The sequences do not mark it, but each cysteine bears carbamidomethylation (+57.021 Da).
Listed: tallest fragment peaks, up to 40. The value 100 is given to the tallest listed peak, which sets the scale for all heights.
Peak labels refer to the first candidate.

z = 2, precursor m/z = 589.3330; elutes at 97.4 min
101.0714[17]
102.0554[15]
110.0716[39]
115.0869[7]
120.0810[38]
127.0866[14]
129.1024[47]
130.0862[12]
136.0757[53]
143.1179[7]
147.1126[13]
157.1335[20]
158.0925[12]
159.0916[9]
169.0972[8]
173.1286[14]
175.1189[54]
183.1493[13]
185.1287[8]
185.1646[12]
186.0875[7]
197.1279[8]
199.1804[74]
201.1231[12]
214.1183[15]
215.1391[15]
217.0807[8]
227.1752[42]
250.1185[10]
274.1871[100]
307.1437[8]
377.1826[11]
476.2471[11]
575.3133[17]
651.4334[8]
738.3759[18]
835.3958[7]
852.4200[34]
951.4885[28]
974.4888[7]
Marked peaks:
- 175.1189: y1
- 274.1871: y2
- 476.2471: y4
- 575.3133: y5
- 738.3759: y6
- 852.4200: y7
- 951.4885: y8
- 227.1752: b2
- 158.0925: y1-NH3
- 835.3958: y7-NH3
- 199.1804: a2
- 214.1183: internal VN
- 377.1826: internal VNY
- 136.0757: immonium Y
Proposed peptide: LLVNYVSDVR - almost certain, 99%
Modified residues: none
Elemental formula: C53H88N14O16
Error: +1.0 ppm
Intensity explained: 56%
Bond coverage: 7 of 9
Protein's organism: Homo sapiens

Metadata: Source species: Homo sapiens. Experimental condition: strain: HUVEC (primary human umbilical vein endothelial cells); material: endothelial cells; treatment: interleukin 1-beta; extract: cytoplasmic fraction; method: Q Exactive, data-dependent acquisition, label-free. Precursors were fragmented using HCD.